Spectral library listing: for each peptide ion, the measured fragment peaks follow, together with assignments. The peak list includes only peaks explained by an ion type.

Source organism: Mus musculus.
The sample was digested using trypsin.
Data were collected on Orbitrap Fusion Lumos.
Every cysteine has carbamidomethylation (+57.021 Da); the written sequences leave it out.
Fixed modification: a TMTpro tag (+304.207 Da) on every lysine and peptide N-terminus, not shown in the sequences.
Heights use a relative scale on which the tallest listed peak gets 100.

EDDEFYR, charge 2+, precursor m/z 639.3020
112.087:9 "Imm-R-NH3"
120.080:33 "Imm-F"
136.075:47 "Imm-Y"
158.092:23 "y1-NH3"
175.119:100 "y1"
305.214:24 "tag ion"
321.155:40 "y2-NH3"
338.182:17 "y2"
360.103:15 "int DDE"
392.145:7 "int DEF"
434.256:9 "b1"
468.223:12 "y3-NH3"
485.250:51 "y3"
549.283:11 "b2"
596.282:9 "y4-H2O"
614.292:88 "y4"
664.310:34 "b3"
712.290:8 "y5-NH3"
729.318:66 "y5"
765.357:12 "a4"
793.351:33 "b4"
844.345:19 "y6"
912.424:8 "a5"
940.419:15 "b5"
Chance of being right: 0.99

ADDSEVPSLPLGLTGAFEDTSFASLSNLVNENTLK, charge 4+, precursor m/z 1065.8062
120.080:9 "Imm-F"
157.097:3 "int PS-CO"
167.081:12 "int PS-H2O"
183.149:8 "int LP-CO"
185.091:5 "int PS"
211.143:6 "int LP"
230.113:3 "int TGA"
268.165:16 "int PLG"
280.165:8 "int PSL-H2O"
298.175:3 "int PSL"
305.214:5 "tag ion"
315.166:3 "int LSN"
376.251:5 "b1"
381.249:5 "y4-H2O++"
451.319:38 "y1"
491.277:7 "b2"
508.312:2 "int PSLPL"
564.403:15 "y2"
606.304:16 "b3"
665.451:12 "y3"
675.325:3 "b4-H2O"
693.337:8 "b4"
779.493:12 "y4"
794.384:11 "a5"
804.368:5 "b5-H2O"
822.378:88 "b5"
890.523:2 "y5-H2O"
893.451:12 "a6"
903.435:4 "b6-H2O"
908.534:8 "y5"
921.446:100 "b6"
1004.566:2 "y6-H2O"
1005.553:7 "y6-NH3"
1018.501:2 "b7"
1022.578:23 "y6"
1087.521:16 "b8-H2O"
1104.620:3 "y7-NH3"
1105.531:14 "b8"
1121.646:11 "y7"
1190.619:4 "a9"
1200.604:13 "b9-H2O"
1218.614:16 "b9"
1234.731:3 "y8"
1348.774:3 "y9"
1435.803:6 "y10"
1635.925:2 "y12"
1706.961:3 "y13"
Chance of being right: 0.99

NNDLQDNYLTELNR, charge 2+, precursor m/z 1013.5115
136.075:14 "Imm-Y"
158.092:8 "y1-NH3"
175.119:42 "y1"
272.135:21 "y2-NH3"
289.161:10 "y2"
305.214:56 "tag ion"
344.181:8 "int LTE"
391.197:9 "int NYL"
393.140:9 "int DNY"
402.245:26 "y3"
419.256:13 "b1"
531.286:11 "y4"
533.298:7 "b2"
632.337:9 "y5"
648.327:43 "b3"
761.411:19 "b4"
908.483:12 "y7"
1004.498:29 "b6"
1022.525:100 "y8"
1118.539:14 "b7"
1137.550:12 "y9"
1378.692:50 "y11"
Chance of being right: 0.99

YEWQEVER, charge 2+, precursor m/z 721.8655
136.075:40 "Imm-Y"
158.092:18 "y1-NH3"
159.091:18 "Imm-W"
175.118:100 "y1"
287.135:12 "y2-NH3"
304.161:10 "y2"
305.214:58 "tag ion"
386.202:7 "y3-NH3"
403.229:27 "y3"
426.177:9 "int EWQ-H2O"
440.283:12 "a1"
444.187:19 "int EWQ"
468.277:27 "b1"
532.272:8 "y4"
597.319:49 "b2"
660.329:15 "y5"
755.409:11 "a3"
783.397:19 "b3"
846.408:55 "y6"
911.457:13 "b4"
975.454:13 "y7"
1012.503:7 "a5"
1040.499:17 "b5"
Chance of being right: 0.99

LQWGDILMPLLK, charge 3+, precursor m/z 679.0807
159.091:6 "Imm-W"
183.149:13 "int PL-CO"
211.144:9 "int PL"
229.100:4 "int MP"
305.214:13 "tag ion"
342.184:3 "int LMP"
359.135:8 "int WGD"
387.773:5 "y4++"
390.303:2 "a1"
418.298:13 "b1"
451.319:100 "y1"
546.357:33 "b2"
564.403:34 "y2"
704.440:2 "a3"
732.435:9 "b3"
774.540:42 "y4"
789.458:3 "b4"
904.483:93 "b5"
905.579:4 "y5"
989.571:4 "a6"
1017.567:34 "b6"
1130.650:15 "b7"
1261.691:4 "b8"
Chance of being right: 0.99

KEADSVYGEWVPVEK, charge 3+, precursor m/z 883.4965
136.075:12 "Imm-Y"
159.091:21 "Imm-W"
169.133:15 "int VP-CO"
197.128:9 "int VP"
305.214:17 "tag ion"
326.170:4 "int PVE"
350.134:4 "int YGE"
388.745:5 "y4++"
433.783:4 "b2++"
451.319:48 "y1"
562.351:6 "y2-H2O"
580.361:38 "y2"
610.858:5 "b6-H2O++"
679.429:14 "y3"
737.514:6 "b1"
776.482:100 "y4"
875.551:7 "y5"
1052.620:56 "b4"
1210.725:4 "a6"
1238.720:29 "b6"
1458.805:35 "b8"
1559.851:20 "a9"
1587.847:77 "b9"
Chance of being right: 0.99